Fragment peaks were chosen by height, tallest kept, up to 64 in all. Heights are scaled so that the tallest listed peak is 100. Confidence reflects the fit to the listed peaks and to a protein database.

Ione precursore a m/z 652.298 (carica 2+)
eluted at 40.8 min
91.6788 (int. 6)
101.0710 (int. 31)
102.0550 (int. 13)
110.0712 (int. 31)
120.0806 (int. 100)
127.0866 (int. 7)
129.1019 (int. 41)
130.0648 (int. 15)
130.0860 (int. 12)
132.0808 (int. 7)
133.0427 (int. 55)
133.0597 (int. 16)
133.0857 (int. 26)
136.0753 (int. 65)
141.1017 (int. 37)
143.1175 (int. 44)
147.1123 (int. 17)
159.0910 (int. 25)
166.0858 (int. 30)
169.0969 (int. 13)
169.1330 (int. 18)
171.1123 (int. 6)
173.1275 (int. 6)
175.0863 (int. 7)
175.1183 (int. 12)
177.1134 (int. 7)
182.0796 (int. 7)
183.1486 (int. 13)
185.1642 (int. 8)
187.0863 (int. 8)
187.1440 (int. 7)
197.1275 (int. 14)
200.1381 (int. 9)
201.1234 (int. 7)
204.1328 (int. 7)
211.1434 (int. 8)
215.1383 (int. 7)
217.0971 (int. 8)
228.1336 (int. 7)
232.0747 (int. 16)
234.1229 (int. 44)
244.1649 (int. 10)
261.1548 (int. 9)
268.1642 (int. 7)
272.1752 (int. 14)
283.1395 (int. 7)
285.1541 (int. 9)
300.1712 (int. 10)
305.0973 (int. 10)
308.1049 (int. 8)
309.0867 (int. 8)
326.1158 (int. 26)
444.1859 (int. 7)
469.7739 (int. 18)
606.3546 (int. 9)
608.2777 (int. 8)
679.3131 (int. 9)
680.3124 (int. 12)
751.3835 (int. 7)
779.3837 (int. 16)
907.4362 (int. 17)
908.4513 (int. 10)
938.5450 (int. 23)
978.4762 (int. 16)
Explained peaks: 101.0710 imm. Q, 110.0712 imm. H, 120.0806 imm. F, 133.0427 imm. C(cam), 159.0910 imm. W, 166.0858 y1, 272.1752 a2, 285.1541 internal GVQ, 300.1712 b2, 308.1049 y2-H2O, 326.1158 y2, 680.3124 b6, 751.3835 a7, 779.3837 b7, 907.4362 b8, 978.4762 b9
Sequence: LWADHGVQAC[+57.0215]F [85%]
Modified residues: carbamidomethylation on C10 | Molecular formula: C59H82N16O16S | Theoretical neutral mass: 1302.5815 Da | Explained intensity: 37% | Backbone bonds with an ion: 6 of 10 | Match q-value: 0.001 | Observed mass: 1302.581 Da | Specificity: one end was not made by the enzyme

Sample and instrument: Conditions of this sample: material: lung. The digesting enzyme was trypsin. Fragmentation mode: HCD.